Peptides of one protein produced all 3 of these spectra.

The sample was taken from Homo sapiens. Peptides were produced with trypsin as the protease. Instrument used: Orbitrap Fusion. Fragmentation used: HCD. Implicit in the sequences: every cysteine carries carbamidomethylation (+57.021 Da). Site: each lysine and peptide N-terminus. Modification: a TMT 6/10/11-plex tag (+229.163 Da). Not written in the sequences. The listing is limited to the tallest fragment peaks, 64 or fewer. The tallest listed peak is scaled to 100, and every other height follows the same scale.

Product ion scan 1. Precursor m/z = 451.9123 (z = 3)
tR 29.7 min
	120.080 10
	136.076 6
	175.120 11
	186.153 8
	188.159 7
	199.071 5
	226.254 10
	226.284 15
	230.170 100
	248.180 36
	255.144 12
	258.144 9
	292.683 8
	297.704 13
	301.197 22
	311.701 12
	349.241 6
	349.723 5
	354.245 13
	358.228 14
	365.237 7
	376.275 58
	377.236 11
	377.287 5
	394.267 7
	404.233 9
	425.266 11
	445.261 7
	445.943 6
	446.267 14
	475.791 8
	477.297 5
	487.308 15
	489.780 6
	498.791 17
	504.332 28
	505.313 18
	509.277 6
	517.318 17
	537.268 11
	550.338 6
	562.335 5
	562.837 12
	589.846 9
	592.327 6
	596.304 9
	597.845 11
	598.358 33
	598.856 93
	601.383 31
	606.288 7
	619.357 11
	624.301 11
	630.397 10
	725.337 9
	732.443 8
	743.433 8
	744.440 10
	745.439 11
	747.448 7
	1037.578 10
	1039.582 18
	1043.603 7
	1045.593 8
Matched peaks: 376.275 y1+, 504.332 y2+, 601.383 y3+, 301.197 y3++, 377.236 b1+, 537.268 b2+, 624.301 b3+, 487.308 y2-NH3+, 292.683 y3-NH3++, 606.288 b3-H2O+, 349.241 a1+, 509.277 a2+, 596.304 a3+, 120.080 immonium F, 230.170 cleaved tag
Proposed peptide: FCSEPQK, 0.95

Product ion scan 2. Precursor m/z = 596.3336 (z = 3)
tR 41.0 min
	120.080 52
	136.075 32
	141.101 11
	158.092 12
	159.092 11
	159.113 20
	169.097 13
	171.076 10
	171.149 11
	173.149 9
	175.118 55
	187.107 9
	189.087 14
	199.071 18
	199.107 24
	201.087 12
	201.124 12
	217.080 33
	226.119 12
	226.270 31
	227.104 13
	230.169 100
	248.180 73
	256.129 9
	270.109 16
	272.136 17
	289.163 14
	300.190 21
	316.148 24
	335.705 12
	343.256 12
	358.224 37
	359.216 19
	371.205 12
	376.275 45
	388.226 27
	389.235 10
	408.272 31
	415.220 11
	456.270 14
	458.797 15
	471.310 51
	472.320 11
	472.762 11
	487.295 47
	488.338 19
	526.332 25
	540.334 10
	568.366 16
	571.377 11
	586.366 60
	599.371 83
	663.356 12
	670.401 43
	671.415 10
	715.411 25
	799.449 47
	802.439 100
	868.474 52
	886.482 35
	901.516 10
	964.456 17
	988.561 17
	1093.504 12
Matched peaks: 175.118 y1+, 289.163 y2+, 388.226 y3+, 487.295 y4+, 586.366 y5+, 715.411 y6+, 802.439 y7+, 901.516 y8+, 988.561 y9+, 358.224 b1+, 471.310 b2+, 599.371 b3+, 670.401 b4+, 799.449 b5+, 886.482 b6+, 158.092 y1-NH3+, 272.136 y2-NH3+, 371.205 y3-NH3+, 868.474 b6-H2O+, 571.377 a3+, 159.113 int. SV-CO, 169.097 int. SV-H2O, 187.107 int. SV, 189.087 int. ES-CO, 199.071 int. ES-H2O, 201.087 int. AE, 217.080 int. ES, 316.148 int. ESV, 415.220 int. VSEV, 230.169 cleaved tag
Proposed peptide: QLQAESVSEVVVNR, 0.99

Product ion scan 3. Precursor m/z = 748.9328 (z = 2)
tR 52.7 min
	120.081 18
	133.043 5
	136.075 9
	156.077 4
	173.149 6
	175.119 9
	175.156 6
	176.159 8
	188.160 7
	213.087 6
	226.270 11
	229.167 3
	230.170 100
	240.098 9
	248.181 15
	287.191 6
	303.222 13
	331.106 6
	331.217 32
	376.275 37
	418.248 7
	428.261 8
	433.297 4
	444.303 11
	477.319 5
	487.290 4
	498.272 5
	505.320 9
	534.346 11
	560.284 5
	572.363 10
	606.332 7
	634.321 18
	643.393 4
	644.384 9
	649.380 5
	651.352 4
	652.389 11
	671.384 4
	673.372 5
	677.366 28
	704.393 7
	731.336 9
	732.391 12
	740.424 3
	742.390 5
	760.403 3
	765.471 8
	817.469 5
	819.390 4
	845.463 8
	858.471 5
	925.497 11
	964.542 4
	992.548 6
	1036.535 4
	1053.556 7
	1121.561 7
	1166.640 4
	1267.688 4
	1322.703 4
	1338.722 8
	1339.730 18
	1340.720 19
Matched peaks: 376.275 y1+, 505.320 y2+, 652.389 y3+, 765.471 y4+, 925.497 y5+, 1053.556 y6+, 1166.640 y7+, 331.217 b1+, 444.303 b2+, 572.363 b3+, 732.391 b4+, 845.463 b5+, 992.548 b6+, 1036.535 y6-NH3+, 303.222 a1+, 704.393 a4+, 964.542 a6+, 740.424 prec-NH3++, 120.081 immonium F, 133.043 immonium C(cam), 230.170 cleaved tag
Proposed peptide: TLQCLFEK, 0.99

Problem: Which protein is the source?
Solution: DNA-directed RNA polymerase, mitochondrial (POLRMT, O00411).

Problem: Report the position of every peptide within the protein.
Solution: QLQAESVSEVVVNR (72-85), TLQCLFEK (395-402), FCSEPQK (1191-1197).

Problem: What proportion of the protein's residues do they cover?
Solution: 29 of 1230 residues (2%).